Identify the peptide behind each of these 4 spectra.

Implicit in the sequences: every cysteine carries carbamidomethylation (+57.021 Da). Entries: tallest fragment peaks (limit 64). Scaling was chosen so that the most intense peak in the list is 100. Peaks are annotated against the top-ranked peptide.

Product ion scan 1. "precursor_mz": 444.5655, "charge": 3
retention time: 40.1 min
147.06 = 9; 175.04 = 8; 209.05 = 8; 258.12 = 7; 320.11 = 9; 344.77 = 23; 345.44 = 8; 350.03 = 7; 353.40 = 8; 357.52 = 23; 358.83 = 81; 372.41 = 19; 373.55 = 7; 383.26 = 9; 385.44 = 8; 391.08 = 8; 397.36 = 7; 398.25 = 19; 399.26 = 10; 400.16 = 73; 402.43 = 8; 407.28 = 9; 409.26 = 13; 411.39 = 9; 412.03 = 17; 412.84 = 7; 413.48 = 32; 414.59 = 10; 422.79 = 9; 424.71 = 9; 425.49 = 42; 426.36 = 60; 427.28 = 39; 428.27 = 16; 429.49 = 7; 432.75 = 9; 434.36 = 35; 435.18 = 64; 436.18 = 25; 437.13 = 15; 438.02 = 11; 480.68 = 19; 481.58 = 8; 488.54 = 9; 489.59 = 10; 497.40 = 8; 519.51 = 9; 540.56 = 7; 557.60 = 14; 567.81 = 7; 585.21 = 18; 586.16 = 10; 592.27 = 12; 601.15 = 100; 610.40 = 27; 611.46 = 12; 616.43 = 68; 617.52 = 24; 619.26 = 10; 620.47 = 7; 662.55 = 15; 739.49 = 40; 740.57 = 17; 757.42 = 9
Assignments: 147.06 y1 +K; 372.41 y3 +PQ; 519.51 y4 +F; 616.43 y5 +P; 488.54 y8++ +DFP; 601.15 y10++ +PK; 619.26 b5; 358.83 b6++ +P; 407.28 b7++ +P; 357.52 y6++ or b3; 373.55 y3 isotope; 617.52 y5 isotope
Potential peptides:
  MPKDFPPFPQK, probability 0.98

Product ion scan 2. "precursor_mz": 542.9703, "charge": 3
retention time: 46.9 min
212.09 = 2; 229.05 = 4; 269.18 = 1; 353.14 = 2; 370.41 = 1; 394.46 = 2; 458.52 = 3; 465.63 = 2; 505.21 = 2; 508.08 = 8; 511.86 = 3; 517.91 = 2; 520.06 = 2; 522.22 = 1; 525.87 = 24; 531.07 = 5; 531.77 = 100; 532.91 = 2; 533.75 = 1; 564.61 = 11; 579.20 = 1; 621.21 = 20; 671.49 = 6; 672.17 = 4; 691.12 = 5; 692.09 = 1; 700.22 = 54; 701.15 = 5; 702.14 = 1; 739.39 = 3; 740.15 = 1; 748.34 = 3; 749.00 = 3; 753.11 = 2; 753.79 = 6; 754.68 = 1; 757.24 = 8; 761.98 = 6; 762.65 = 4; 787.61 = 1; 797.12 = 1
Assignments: 458.52 y8++; 508.08 y9++ +V; 564.61 y10++ +L; 621.21 y11++ +L; 671.49 y12++ +T; 757.24 y14++ +NG; 229.05 b2 +NN; 212.09 b2-NH3; 511.86 b10-H2O++; 700.22 y6 or y13++
Potential peptides:
  NNGTLLVQSLHGVFK, probability 0.99

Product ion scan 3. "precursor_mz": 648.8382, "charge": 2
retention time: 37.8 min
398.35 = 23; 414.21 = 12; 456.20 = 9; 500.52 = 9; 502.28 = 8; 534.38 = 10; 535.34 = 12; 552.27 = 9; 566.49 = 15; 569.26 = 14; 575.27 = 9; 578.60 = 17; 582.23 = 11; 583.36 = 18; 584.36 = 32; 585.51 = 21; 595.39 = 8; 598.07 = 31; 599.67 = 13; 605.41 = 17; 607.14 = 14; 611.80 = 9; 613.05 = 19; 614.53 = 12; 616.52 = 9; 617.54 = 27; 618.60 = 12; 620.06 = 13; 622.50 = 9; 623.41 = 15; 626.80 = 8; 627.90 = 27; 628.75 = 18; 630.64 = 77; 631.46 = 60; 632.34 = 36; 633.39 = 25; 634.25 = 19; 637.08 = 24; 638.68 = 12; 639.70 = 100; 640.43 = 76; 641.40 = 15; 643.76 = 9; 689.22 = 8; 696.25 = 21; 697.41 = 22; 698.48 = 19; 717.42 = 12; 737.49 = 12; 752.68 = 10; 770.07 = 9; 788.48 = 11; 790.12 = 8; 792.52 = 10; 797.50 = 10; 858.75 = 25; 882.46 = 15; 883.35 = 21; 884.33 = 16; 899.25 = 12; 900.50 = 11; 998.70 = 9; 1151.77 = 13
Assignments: 398.35 y4; 584.36 y5 +W; 697.41 y6 +L; 883.35 y8 +SV; 998.70 y9 +D; 535.34 y10++ +A; 414.21 b4; 882.46 b8-NH3; 583.36 b6-NH3 or y11-H2O++; 639.70 precursor-H2O++
Potential peptides:
  LNADSVLWGGHK, probability 0.99

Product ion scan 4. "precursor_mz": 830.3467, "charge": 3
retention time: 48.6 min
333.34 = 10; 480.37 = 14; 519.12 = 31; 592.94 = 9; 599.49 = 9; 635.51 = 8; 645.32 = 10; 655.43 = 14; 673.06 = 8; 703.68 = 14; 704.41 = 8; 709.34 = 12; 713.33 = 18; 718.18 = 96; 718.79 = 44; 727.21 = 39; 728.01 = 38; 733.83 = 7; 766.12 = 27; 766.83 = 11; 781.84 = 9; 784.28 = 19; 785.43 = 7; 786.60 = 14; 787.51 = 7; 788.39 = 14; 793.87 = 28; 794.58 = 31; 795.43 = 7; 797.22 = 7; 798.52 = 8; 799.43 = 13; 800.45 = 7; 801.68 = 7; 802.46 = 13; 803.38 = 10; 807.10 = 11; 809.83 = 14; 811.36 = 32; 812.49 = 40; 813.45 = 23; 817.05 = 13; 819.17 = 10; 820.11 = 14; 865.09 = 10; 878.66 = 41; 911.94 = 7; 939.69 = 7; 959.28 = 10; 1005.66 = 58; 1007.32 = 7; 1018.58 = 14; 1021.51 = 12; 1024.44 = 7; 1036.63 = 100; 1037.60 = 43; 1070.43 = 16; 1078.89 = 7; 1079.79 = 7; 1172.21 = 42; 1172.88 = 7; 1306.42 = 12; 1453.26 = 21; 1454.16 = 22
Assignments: 333.34 y2 +WK; 480.37 y3 +F; 939.69 y8; 1036.63 y9 +P; 519.12 y9++; 817.05 y14++; 655.43 b6; 1306.42 b12; 727.21 b13++ +F; 1005.66 b19++; 1078.89 b20++ +F; 1172.21 b21++ +W; 1018.58 y9-H2O; 766.83 y13++ or b14-H2O++; 1037.60 y9 isotope
Potential peptides:
  SM[+15.9949]SSM[+15.9949]VSDTSCTFPSSDGIFWK, probability 0.90

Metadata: The enzyme used for digestion was trypsin. Setup: LTQ Orbitrap, CID. Fragment m/z values are accurate only to about 0.5.